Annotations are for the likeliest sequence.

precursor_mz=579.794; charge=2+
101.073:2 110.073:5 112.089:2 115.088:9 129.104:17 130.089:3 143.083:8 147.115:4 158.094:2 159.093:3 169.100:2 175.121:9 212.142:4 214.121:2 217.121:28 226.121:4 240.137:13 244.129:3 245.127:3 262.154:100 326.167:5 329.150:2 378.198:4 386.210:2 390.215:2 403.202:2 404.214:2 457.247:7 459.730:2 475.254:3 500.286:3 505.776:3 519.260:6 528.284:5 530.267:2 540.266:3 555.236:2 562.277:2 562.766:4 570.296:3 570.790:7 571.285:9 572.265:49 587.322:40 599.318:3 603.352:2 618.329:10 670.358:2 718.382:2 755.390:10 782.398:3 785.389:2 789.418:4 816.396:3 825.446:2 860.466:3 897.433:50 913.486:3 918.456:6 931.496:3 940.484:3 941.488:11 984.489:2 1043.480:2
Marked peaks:
175.12	y1
262.15	y2
587.32	y5
816.40	y7
572.27	b4
782.40	b6
897.43	b7
158.09	y1-NH3
245.13	y2-NH3
570.30	y5-NH3
326.17	b2-NH3
555.24	b4-NH3
570.79	p-H2O^2+
571.29	p-NH3^2+
112.09	imm(R-NH3)
159.09	imm(W)
Sequence: WRNDPIDSR
P(correct): 99%
Calculated mass: 1157.5578 Da | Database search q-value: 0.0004 | Residues whose order the peaks leave open: W1-R2, N3-D4, P5-I6

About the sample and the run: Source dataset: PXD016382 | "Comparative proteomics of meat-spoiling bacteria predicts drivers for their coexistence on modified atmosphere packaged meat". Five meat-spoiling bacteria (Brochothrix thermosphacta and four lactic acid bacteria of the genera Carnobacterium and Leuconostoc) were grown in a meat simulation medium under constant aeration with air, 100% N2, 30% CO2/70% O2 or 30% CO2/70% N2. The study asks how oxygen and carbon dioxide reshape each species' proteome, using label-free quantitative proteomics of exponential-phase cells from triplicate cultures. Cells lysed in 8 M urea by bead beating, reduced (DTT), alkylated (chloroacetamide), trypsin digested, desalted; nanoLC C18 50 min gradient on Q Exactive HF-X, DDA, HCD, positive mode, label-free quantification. Conditions of this sample: material: bacterial cells; medium: meat simulation medium; time: exponential growth phase. Protease: trypsin. Instrument and fragmentation method: Q Exactive HF-X, HCD.